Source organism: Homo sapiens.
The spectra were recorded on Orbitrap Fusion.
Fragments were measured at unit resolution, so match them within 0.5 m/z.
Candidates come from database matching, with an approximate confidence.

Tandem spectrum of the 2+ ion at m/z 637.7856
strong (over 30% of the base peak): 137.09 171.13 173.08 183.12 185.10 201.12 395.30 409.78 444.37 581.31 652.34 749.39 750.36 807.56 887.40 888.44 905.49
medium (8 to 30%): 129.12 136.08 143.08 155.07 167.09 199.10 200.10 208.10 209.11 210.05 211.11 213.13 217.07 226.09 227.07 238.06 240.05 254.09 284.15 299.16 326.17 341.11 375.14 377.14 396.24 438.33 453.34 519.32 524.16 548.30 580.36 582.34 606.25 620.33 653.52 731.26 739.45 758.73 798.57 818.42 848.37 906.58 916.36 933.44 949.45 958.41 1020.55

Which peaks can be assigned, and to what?
185.10,y1
395.30,y3
581.31,y5
652.34,y6
749.39,y7
916.36,y8
201.12,b2
167.09,y1-18
377.14,y3-18
818.42,y8-98
409.78,y8-98^2
905.49,y9-98
453.34,y9-98^2
183.12,b2-18
254.09,b3-18
341.11,b4-18
173.08,a2
396.24,y3 13C
582.34,y5 13C
750.36,y7 13C
906.58,y9-98 13C

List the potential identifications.
EAASS(ph)PAGEPLR(+10)
Estimated confidence: confident, 98%

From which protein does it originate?
NAD-dependent protein deacetylase sirtuin-1 (SIRT1, Q96EB6), residues 23 to 34.

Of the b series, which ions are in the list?
b2.

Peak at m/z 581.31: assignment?
m/z 581.31 represents y5, namely the last 5 residues (GEPLR), charge 1+.